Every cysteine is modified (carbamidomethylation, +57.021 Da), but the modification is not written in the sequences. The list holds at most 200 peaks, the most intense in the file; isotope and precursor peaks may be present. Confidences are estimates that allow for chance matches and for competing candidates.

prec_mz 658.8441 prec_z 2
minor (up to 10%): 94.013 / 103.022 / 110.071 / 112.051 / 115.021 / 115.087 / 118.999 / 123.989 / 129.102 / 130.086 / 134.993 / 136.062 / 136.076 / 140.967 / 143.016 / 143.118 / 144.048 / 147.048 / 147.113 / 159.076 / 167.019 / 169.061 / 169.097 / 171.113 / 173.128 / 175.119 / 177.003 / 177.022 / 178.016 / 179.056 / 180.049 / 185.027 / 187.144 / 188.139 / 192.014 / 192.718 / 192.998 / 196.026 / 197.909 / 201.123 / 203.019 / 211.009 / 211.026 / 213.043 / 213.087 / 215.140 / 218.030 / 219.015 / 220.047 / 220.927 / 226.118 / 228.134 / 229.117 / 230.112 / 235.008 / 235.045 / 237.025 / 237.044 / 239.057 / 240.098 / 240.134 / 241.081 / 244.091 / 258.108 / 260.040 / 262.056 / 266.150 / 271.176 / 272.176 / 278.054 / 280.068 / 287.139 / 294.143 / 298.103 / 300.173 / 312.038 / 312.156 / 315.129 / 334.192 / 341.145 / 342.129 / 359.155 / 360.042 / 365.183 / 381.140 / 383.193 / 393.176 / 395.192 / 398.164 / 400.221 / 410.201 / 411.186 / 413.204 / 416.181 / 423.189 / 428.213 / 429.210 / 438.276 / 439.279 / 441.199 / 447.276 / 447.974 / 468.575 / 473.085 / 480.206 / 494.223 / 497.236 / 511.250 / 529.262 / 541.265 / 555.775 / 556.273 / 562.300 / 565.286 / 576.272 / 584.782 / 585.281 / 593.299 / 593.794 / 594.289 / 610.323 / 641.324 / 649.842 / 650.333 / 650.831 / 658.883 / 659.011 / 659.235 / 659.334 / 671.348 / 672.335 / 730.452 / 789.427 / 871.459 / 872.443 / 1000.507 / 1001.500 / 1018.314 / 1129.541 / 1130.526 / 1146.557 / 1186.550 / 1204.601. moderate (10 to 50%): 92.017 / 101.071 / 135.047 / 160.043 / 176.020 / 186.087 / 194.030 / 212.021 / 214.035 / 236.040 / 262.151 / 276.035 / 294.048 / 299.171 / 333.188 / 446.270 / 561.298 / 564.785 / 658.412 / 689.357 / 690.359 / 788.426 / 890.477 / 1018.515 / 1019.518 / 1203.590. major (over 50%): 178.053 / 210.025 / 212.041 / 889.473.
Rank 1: LGQETVQDIASR (prob. 99%)
Molecular formula: C54H93N17O21
Precursor mass error: +0.3 ppm
Intensity explained: 38%
Backbone bonds with an ion: 11 of 11
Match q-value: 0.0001
Source protein: Mediator of RNA polymerase II transcription subunit 30 (MED30, Q9W0P3)
Protein positions: 185-196
Taxon: Drosophila melanogaster
Precursor neutral mass: 1315.674 Da
Residues the ladder does not order: none
Ions assigned:
mz,ion
101.071,imm. Q
143.118,a2
171.113,b2
175.119,y1
262.151,y2
271.176,a3
272.176,a3 13C
299.171,b3
300.173,b3 13C
315.129,int(GQE)
333.188,y3
334.192,y3 13C
341.145,int(QET-H2O)
359.155,int(QET)
400.221,a4
410.201,b4-H2O
411.186,b4-NH3
428.213,b4
446.270,y4
447.276,y4 13C
511.250,b5-H2O
529.262,b5
561.298,y5
562.300,y5 13C
564.785,y10-H2O(2+)
565.286,y10-H2O(2+) 13C
593.299,y11-H2O(2+)
610.323,b6-H2O
649.842,precursor-H2O(2+)
650.333,precursor-NH3(2+)
650.831,precursor-NH3(2+) 13C
671.348,y6-H2O
672.335,y6-NH3
689.357,y6
690.359,y6 13C
788.426,y7
789.427,y7 13C
871.459,y8-H2O
872.443,y8-NH3
889.473,y8
890.477,y8 13C
1000.507,y9-H2O
1018.515,y9
1019.518,y9 13C
1129.541,y10-NH3
1203.590,y11
1204.601,y11 13C

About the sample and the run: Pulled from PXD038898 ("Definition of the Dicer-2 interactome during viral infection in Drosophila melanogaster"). Sample: Drosophila melanogaster. The sample: material: whole adult flies; extract: anti-GFP immunoprecipitate. Protease used: trypsin. Instrument | Q Exactive.